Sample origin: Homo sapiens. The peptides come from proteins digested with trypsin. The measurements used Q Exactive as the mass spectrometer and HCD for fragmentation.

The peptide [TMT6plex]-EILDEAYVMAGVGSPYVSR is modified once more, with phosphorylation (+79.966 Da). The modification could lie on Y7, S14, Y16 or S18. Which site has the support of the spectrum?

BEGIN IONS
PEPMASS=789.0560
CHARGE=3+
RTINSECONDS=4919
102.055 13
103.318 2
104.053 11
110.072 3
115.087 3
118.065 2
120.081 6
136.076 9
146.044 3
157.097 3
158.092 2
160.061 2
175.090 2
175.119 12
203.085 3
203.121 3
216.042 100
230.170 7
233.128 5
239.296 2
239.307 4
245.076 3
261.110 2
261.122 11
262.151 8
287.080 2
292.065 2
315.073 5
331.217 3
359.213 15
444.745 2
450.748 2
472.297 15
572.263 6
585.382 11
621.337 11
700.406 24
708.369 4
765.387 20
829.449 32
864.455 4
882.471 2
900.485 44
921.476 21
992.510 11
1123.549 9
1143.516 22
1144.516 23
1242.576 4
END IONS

What is seen for y7 at 765.387, y9 at 921.476 and b7 at 1143.516 fits Y7 and does not fit S14. The ion evidence from y7 at 765.387, y9 at 921.476 and b7 at 1143.516 matches a modified Y7 and not a modification on Y16. Y7, not S18, is consistent with y7 at 765.387, y9 at 921.476 and b7 at 1143.516. The modification resides on Y7; written in full, [TMT6plex]-EILDEAY[Phospho]VMAGVGSPYVSR.

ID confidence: 0.99
Assignments: 175.119 = y1, 262.151 = y2, 621.337 = y5, 708.369 = y6, 765.387 = y7, 864.455 = y8, 921.476 = y9, 992.510 = y10, 1123.549 = y11, 359.213 = b1, 472.297 = b2, 585.382 = b3, 700.406 = b4, 829.449 = b5, 900.485 = b6, 1143.516 = b7, 1242.576 = b8, 158.092 = y1-NH3, 882.471 = b6-H2O, 331.217 = a1, 157.097 = GV internal, 175.090 = MA-CO internal, 203.085 = MA internal, 233.128 = PY-CO internal, 245.076 = DE internal, 261.122 = PY internal, 287.080 = AY[Phospho]-CO internal, 315.073 = AY[Phospho] internal, 102.055 = immonium E, 104.053 = immonium M, 136.076 = immonium Y, 216.042 = immonium Y(ph), 230.170 = intact tag, 1144.516 = b7 M+1